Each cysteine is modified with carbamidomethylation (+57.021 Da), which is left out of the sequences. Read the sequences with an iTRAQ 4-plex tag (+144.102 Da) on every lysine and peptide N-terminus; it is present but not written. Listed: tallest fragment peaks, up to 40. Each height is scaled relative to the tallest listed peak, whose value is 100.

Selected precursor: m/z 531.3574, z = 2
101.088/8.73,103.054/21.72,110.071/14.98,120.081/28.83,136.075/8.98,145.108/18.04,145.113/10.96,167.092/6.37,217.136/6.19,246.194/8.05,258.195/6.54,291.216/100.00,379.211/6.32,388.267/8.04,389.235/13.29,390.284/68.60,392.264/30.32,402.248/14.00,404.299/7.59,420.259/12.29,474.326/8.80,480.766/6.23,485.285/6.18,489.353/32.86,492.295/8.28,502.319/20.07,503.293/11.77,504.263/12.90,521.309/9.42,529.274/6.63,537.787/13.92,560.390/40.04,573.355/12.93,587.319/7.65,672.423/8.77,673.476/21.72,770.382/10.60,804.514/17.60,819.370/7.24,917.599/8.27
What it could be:
#1 LMLAVVK | firm
Elemental formula: C44[13C]6H92N10[15N]2O10S
Theoretical neutral mass: 1060.6922 Da
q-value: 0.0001
Source protein: Annexin A6 (ANXA6, P08133)
Protein's organism: Homo sapiens
Measured neutral mass: 1060.700 Da
Identified fragments:
b1 258.20
y1 291.22
b2 389.24
y2 390.28
a3 474.33
y3 489.35
b3 502.32
y4 560.39
b4 573.36
b5 672.42
y5 673.48
y6 804.51

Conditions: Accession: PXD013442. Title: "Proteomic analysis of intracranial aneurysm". The analysed material came from Homo sapiens. The sample: material: brain vessel tissue; groups in itraq mix: control and three intracranial aneurysm subgroups (pooled). Proteins were cut into peptides with trypsin. Instrument = LTQ Orbitrap; fragmentation = HCD.